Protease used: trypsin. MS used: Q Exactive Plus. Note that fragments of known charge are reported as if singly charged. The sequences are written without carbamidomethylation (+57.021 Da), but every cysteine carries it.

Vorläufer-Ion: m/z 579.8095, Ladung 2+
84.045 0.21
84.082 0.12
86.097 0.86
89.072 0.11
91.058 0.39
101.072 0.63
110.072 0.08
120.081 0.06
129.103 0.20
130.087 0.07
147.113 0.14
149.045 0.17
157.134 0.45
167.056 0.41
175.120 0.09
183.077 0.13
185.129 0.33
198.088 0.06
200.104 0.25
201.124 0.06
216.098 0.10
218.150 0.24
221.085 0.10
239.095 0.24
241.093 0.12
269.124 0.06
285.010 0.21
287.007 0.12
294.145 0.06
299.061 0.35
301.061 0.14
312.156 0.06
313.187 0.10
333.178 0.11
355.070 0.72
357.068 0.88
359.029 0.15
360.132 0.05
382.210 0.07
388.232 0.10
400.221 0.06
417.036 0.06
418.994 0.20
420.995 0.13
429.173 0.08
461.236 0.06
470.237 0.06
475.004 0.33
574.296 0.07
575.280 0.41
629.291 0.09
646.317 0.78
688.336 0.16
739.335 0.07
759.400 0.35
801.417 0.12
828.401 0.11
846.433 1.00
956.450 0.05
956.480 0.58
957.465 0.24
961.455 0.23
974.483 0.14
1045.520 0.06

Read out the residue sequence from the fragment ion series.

A neutral mass of 1157.604 Da follows from the precursor at m/z 579.8095 with charge 2+.

The y-ion series, read from the C-terminus, with a start of 19.018 (water plus a proton):
y1 147.113: +128.095 = K
y2 218.150: +71.037 = A
y3 333.178: +115.028 = D
y4 461.236: +128.058 = Q
y5 575.280: +114.044 = N
y6 646.317: +71.037 = A
y7 759.400: +113.083 = L/I
y8 846.433: +87.033 = S
y9 974.483: +128.050 = Q
y10 1045.520: +71.037 = A
MH+ minus the last y ion: 113.09 = L/I

b series, N-terminal end first, starting from the mass of a proton (1.007):
b2 185.129: +184.122 = tentatively A + L/I, order unknown
b3 313.187: +128.058 = Q
b4 400.221: +87.034 = S

The match is the peptide LAQSLANQDAK. Its calculated mass is 1157.604 Da. The masses do not tell L from I, so that choice is not read from the ladders.

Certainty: confident, 99%
Marked peaks:
  84.045 immonium Q-NH3
  84.082 immonium K-NH3
  86.097 immonium L/I
  101.072 immonium Q
  129.103 y1-H2O
  130.087 y1-NH3
  147.113 y1
  157.134 a2
  185.129 b2
  198.088 internal-QS-H2O
  200.104 internal-AQ
  201.124 y2-NH3
  216.098 internal-QS
  218.150 y2
  313.187 b3
  333.178 y3
  382.210 b4-H2O
  400.221 b4
  429.173 internal-ANQD
  461.236 y4
  575.280 y5
  629.291 y6-NH3
  646.317 y6
  759.400 y7
  846.433 y8
  956.480 y9-H2O
  957.465 y9-NH3
  974.483 y9
  1045.520 y10